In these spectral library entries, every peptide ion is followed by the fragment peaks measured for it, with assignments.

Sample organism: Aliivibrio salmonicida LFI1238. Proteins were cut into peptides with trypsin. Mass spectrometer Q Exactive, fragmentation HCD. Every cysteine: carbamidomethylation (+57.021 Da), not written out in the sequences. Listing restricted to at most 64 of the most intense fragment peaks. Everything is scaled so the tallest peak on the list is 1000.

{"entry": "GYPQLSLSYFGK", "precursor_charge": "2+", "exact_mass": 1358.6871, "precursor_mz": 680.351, "peakList": [[226.118, 1000, "internal-PQ"], [193.097, 521, "a2"], [136.076, 417, "immonium Y"], [914.497, 330, "y8"], [115.087, 320], [204.134, 314, "y2"], [120.081, 303, "immonium F"], [129.102, 267, "y1-H2O"], [801.413, 263, "y7"], [570.308, 242, "y10²⁺"], [351.202, 241, "y3"], [198.124, 215, "internal-PQ-CO"], [339.202, 152, "internal-PQL"], [147.113, 152, "y1"], [601.297, 143, "y5"], [561.795, 138, "y10-NH3²⁺"], [110.071, 114], [514.266, 98, "y4"], [130.086, 86, "y1-NH3"], [1042.556, 80, "y9"], [714.381, 78, "y6"], [186.123, 77, "y2-H2O"], [512.776, 68, "y9-H2O²⁺"], [1025.530, 63, "y9-NH3"], [201.123, 63, "internal-LS"], [101.071, 60, "immonium Q"], [221.092, 57, "b2"], [218.150, 51], [1139.610, 50, "y10"], [272.171, 50], [183.149, 46], [745.363, 41], [211.144, 40], [426.233, 40, "internal-PQLS"], [408.224, 38], [433.207, 37], [844.458, 37], [173.129, 34, "internal-LS-CO"], [634.323, 32], [242.149, 31, "internal-QL"], [175.119, 31], [214.155, 30, "internal-QL-CO"], [223.107, 29, "internal-SY-CO"], [157.061, 29], [129.066, 28], [251.102, 28, "internal-SY"], [104.053, 28], [270.145, 27, "internal-SLS-H2O"], [243.144, 26], [197.128, 26], [503.283, 25], [187.107, 25, "y2-NH3"], [294.181, 25], [199.180, 23], [192.089, 23], [518.239, 23], [288.155, 22, "internal-SLS"], [688.345, 22], [283.142, 21], [580.278, 21], [102.055, 21], [237.123, 20], [617.308, 20], [159.092, 20]]}
Probability: 0.99